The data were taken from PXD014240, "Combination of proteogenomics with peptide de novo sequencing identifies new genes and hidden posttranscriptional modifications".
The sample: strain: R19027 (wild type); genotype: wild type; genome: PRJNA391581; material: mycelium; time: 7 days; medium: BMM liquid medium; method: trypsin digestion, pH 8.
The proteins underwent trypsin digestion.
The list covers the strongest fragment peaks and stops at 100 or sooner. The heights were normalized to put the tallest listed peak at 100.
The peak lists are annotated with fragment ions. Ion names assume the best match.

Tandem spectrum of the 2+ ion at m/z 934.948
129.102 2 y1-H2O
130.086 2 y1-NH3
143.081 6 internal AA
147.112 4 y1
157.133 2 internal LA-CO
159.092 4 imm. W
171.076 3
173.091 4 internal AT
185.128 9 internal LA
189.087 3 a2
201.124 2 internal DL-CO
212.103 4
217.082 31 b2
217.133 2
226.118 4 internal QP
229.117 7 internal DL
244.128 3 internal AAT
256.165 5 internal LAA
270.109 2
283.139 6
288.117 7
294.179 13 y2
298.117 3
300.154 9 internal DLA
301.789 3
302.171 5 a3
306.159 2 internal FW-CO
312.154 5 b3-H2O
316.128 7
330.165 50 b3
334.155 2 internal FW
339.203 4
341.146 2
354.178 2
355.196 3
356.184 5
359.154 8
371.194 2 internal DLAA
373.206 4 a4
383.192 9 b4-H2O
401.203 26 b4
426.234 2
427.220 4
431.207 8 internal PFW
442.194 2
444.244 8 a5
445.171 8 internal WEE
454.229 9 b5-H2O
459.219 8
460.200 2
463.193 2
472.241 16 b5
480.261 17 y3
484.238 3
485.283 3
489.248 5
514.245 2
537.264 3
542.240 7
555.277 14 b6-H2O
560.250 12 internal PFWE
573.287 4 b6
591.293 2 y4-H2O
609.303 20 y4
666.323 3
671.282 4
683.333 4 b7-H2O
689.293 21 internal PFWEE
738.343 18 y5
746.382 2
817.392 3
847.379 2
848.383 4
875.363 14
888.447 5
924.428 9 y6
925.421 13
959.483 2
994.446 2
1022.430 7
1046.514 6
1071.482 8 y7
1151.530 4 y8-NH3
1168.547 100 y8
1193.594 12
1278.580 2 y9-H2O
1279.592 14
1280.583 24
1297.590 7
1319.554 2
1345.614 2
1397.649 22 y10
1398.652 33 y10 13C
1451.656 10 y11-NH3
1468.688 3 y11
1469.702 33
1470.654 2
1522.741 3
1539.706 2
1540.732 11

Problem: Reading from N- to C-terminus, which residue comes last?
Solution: The residue is lysine (K).

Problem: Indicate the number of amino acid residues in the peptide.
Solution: The peptide has 15 residues.

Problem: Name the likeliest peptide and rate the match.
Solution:
1. TDLAATQPFWEEWFK, probability 99%
Apparently also in the isolation window: EWFDVFSAAAAAAATEGR, charge 2, m/z 935.44; its peaks: 316.13 [b2]; 746.38 [y8]; 888.45 [y10]; 959.48 [y11]; 1193.59 [y13]